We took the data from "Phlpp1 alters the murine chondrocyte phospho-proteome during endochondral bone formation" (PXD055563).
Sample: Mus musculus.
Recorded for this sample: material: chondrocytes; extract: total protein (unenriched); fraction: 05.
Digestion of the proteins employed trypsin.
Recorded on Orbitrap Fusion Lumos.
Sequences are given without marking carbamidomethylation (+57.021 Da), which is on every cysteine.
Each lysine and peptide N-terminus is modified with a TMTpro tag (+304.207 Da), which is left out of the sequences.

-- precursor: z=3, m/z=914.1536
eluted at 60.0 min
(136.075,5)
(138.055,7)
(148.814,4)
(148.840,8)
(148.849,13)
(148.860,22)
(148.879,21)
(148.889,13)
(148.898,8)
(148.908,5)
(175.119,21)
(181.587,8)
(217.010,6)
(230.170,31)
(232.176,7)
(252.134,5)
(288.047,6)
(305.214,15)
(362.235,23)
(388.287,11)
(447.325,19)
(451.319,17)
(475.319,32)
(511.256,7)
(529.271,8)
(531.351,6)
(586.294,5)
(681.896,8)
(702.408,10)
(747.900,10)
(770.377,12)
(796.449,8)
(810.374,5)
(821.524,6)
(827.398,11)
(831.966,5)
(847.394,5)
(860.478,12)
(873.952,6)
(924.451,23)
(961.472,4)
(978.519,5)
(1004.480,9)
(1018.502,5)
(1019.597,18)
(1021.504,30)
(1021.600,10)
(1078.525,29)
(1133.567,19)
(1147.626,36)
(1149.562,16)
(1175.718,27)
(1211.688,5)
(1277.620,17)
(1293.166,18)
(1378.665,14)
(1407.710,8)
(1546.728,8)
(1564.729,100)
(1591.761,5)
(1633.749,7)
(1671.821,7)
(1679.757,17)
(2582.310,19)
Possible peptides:
1. GLPGKDGETGAAGPPGPSGPAGER | 99%
Modified residues: only the fixed ones
Formula: C105[13C]14H192N30[15N]4O39
Cleavages seen: 15 of 23
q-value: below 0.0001
Source protein: Collagen alpha-1(II) chain (Col2a1, P28481)
Location: 630-653
Species: Mus musculus
Explained peaks:
175.12 → y1
252.13 → int GPP
305.21 → tag ion
362.24 → b1
447.33 → a2
475.32 → b2
511.26 → y11 2+
529.27 → y5
531.35 → b5 2+
586.29 → y6
681.90 → b8 2+
702.41 → int PGKD
770.38 → y8
796.45 → b11 2+
810.37 → y9-NH3
827.40 → y9
831.97 → b12 2+
860.48 → b13 2+
924.45 → y10
1004.48 → y11-NH3
1021.50 → y11
1078.53 → y12
1133.57 → y22 2+
1149.56 → y13
1277.62 → y15
1378.67 → y16
1546.73 → y18-H2O
1564.73 → y18
1679.76 → y19